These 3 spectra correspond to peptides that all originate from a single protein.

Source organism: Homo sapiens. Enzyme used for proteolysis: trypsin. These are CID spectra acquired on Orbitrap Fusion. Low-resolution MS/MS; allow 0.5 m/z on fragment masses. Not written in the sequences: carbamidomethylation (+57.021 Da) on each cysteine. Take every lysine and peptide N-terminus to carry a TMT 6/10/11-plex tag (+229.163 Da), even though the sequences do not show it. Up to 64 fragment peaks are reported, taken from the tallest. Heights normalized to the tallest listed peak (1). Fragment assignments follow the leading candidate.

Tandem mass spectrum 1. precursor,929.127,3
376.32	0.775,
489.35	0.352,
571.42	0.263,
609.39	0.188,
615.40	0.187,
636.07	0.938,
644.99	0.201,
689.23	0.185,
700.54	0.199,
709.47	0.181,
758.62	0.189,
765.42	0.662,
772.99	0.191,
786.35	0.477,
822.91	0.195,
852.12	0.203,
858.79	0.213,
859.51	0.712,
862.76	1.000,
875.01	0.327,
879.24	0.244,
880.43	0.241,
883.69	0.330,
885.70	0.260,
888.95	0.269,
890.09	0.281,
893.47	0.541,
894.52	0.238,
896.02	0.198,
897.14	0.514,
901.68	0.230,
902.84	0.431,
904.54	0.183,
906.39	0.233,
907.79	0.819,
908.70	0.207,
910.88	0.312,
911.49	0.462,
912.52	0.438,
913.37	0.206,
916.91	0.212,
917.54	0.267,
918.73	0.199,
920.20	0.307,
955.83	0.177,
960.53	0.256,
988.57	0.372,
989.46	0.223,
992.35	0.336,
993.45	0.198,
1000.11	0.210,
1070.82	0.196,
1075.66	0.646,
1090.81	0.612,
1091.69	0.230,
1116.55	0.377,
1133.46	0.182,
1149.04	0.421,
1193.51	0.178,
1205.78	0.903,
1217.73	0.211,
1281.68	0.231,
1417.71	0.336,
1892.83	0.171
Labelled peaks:
mz,ion
376.32,y1
489.35,y2
609.39,b10++
636.07,b11-H2O++
644.99,b11++
689.23,b5
700.54,b12-H2O++
709.47,b12++
765.42,y4
859.51,b7
893.47,y5
894.52,y5 isotope
897.14,b15++
960.53,a8
988.57,b8
989.46,b8 isotope
1075.66,b18++
1116.55,b9
1149.04,b19++
1205.78,b20++
1217.73,b10
1281.68,y8
1417.71,b12
1892.83,b16
Possible sequences:
1. ATEASAVEQTAESCEVQEM[+15.9949]LK 0.99

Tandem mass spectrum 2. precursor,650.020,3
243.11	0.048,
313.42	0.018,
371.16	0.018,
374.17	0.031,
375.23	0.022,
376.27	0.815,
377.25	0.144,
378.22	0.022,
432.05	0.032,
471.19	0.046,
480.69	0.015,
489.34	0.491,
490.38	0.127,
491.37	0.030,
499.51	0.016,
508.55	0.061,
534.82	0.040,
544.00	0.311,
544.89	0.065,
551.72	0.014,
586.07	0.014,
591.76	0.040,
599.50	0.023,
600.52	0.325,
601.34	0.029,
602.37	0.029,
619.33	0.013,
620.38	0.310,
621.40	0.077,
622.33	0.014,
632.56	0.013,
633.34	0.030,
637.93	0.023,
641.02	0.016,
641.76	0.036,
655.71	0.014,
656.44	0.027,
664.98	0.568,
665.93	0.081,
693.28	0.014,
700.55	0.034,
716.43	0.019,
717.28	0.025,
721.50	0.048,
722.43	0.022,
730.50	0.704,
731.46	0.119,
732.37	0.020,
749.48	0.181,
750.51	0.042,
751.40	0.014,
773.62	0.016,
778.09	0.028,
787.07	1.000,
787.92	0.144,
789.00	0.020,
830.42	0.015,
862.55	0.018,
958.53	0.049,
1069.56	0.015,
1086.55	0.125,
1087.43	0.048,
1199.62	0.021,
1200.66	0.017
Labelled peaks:
mz,ion
376.27,y1
377.25,y1 isotope
489.34,y2
490.38,y2 isotope
534.82,b8-H2O++
544.00,b8++
600.52,b9++
602.37,y3-H2O
620.38,y3
621.40,y3 isotope
664.98,b10++
721.50,b11-H2O++
730.50,b11++
749.48,y4
750.51,y4 isotope
778.09,b12-H2O++
787.07,b12++
830.42,b5
958.53,b6
1086.55,b8
1087.43,b8 isotope
1199.62,b9
1200.66,b9 isotope
Possible sequences:
1. VEEENQGALEMIK 0.99

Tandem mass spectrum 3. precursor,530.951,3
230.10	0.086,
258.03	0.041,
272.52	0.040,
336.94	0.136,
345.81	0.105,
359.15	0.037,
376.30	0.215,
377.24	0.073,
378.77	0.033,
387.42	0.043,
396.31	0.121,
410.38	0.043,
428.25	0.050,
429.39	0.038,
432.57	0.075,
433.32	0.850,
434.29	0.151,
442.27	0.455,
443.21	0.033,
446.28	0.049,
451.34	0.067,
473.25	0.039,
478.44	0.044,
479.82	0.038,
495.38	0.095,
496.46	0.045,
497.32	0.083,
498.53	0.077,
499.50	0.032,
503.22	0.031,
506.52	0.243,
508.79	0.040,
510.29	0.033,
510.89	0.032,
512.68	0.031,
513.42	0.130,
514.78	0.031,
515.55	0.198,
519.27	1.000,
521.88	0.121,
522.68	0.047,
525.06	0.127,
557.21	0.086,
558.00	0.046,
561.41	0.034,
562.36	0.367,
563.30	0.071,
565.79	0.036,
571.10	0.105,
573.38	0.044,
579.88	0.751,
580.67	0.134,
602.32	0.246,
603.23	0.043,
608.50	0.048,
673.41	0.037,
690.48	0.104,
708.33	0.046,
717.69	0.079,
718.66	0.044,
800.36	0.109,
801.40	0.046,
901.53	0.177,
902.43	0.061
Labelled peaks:
mz,ion
345.81,y4++
376.30,y1
377.24,y1 isotope
396.31,y5++
433.32,y2
434.29,y2 isotope
442.27,b6-H2O++
451.34,b6++
473.25,b2
495.38,y7++
506.52,b7-H2O++
515.55,b7++
525.06,p-H2O+++
562.36,y3
563.30,y3 isotope
579.88,b8++
602.32,b3
603.23,b3 isotope
673.41,y4-NH3
690.48,y4
800.36,b5
801.40,b5 isotope
901.53,b6
902.43,b6 isotope
Possible sequences:
1. NEEPTTQEGK 0.99

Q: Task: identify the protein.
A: Cytospin-B (SPECC1, Q5M775).

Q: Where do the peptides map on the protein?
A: NEEPTTQEGK (453-462), VEEENQGALEMIK (498-510), ATEASAVEQTAESCEVQEMLK (565-585).

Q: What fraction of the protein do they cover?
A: 44 of 1068 amino acid residues (4%).